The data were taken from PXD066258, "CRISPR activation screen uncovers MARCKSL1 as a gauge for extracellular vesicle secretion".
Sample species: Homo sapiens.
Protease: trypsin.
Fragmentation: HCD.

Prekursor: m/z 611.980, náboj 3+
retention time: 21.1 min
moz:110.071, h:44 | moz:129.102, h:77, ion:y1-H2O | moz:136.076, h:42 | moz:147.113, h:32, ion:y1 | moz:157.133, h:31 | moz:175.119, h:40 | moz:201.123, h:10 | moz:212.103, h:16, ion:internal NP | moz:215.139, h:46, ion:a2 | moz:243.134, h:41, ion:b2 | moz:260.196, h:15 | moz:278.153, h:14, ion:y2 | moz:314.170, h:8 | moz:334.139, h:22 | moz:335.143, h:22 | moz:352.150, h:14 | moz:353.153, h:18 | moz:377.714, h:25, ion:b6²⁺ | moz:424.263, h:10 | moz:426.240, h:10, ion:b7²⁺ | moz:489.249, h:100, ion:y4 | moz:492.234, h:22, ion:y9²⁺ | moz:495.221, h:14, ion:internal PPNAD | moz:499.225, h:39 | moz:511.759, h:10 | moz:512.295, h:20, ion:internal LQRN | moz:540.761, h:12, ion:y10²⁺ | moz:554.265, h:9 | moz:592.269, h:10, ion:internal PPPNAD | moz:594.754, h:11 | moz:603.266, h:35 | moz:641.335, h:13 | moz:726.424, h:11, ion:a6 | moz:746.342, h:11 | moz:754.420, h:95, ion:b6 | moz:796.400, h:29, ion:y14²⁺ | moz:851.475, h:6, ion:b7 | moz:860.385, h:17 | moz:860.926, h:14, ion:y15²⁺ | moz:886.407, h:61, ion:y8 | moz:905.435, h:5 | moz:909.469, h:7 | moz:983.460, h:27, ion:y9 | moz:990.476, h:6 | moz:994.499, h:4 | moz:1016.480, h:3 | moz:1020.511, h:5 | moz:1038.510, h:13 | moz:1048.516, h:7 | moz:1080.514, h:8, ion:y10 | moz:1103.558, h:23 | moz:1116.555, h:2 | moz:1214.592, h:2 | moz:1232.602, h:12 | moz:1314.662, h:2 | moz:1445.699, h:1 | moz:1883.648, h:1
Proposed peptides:
1. IELQRNPPPNADPNMK (prob. 99%)
Elemental formula: C78H128N24O25S
Calculated monoisotopic mass: 1832.9203 Da
Share of listed intensity explained: 57%
Bonds covered: 8 of 15